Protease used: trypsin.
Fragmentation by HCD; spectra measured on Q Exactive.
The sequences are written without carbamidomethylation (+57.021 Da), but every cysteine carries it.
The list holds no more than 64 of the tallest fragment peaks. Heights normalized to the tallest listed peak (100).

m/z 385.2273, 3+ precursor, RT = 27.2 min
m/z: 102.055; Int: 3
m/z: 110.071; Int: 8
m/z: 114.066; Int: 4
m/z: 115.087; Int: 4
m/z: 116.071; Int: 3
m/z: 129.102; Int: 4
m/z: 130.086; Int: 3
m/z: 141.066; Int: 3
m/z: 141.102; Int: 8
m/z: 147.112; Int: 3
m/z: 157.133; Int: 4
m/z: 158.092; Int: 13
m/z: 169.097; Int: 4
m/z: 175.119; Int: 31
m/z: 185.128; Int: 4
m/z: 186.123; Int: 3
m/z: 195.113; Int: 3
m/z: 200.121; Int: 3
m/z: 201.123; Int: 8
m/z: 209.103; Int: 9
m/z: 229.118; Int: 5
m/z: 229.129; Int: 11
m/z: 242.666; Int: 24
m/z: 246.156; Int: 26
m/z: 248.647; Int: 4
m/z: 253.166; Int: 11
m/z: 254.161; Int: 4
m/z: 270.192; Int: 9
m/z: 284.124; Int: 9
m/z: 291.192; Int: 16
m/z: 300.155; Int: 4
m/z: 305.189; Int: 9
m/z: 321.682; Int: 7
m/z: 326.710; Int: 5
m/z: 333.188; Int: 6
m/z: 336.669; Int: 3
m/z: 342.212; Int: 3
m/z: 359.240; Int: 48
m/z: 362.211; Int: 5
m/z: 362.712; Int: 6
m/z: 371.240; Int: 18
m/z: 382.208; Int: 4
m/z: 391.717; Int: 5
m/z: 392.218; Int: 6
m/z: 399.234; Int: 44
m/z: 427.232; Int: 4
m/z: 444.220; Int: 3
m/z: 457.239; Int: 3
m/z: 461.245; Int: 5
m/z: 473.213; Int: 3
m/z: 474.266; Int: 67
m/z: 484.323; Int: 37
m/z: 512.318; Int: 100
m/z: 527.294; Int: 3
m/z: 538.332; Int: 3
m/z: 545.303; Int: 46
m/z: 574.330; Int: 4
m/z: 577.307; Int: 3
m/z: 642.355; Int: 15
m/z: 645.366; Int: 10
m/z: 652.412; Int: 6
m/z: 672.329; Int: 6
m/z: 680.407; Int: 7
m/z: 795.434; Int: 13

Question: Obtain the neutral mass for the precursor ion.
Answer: The neutral mass is 1152.660 Da, from (m/z − 1.00728) × 3.

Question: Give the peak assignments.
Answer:
y(1) +R: 175.119
y(2) +A: 246.156
y(3) +L: 359.240
y(4) +D: 474.266
y(5) +A: 545.303
y(6) +P: 642.355
y(6)^2+: 321.682
b(2) +LR: 270.192
b(3) +E: 399.234
b(3)^2+: 200.121
b(4) +L: 512.318
b(5)^2+ +P: 305.189
b(6) +A: 680.407
b(7) +D: 795.434
y(1)-17: 158.092
y(2)-17: 229.129
y(3)-17: 342.212
y(4)-17: 457.239
y(5)-18: 527.294
b(2)-17: 253.166
b(3)-17: 382.208
a(3): 371.240
a(4): 484.323
a(6): 652.412
internal PA-28: 141.102
internal LA-28: 157.133
internal PA: 169.097
internal LA: 185.128
internal DL-28: 201.123
internal DL: 229.118
internal PAD: 284.124
internal ADL: 300.155
imm. E: 102.055

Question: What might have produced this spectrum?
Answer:
  LRELPADLAR	99%
Probably mixed in: NALAHALQSAR (3+), giving y(3) 333.188, y(4) 461.245, y(5) 574.330, y(6) 645.366